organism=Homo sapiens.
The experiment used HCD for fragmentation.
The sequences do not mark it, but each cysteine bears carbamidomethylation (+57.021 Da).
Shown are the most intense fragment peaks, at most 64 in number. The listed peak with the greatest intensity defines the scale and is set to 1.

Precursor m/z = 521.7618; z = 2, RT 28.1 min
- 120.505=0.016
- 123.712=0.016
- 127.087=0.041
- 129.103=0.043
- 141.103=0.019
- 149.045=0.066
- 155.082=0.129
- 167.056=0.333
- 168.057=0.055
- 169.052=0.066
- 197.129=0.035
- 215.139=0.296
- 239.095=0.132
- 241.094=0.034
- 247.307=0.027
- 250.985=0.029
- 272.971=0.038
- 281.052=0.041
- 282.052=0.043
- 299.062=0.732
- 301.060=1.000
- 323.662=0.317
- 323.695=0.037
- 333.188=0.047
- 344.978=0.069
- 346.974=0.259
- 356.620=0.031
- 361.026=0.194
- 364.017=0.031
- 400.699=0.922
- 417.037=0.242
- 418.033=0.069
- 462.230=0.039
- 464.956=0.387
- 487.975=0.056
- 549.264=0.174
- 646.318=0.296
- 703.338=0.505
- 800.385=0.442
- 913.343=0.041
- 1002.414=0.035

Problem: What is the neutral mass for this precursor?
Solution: From (m/z − 1.00728) × 2 we get 1041.509 Da.

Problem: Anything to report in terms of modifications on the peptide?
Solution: None to report.

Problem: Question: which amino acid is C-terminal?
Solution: Arginine, symbol R.

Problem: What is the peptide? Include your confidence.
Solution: ELPGPSETGR, probability 0.99

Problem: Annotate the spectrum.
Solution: 333.19 y3 | 462.23 y4 | 549.26 y5 | 646.32 y6 | 323.66 y6²⁺ | 703.34 y7 | 800.39 y8 | 400.70 y8²⁺ | 215.14 a2 | 127.09 internal-PG-CO | 155.08 internal-PG

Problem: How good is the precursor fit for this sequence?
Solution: 0.0 ppm, based on a calculated m/z of 521.7618.

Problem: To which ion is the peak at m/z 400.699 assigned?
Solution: The peak at m/z 400.699 is assigned to y8²⁺, which represents the last 8 residues (PGPSETGR), charge 2+.

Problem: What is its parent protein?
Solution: Zinc finger and BTB domain-containing protein 44 (ZBTB44, Q8NCP5), residues 255 to 264.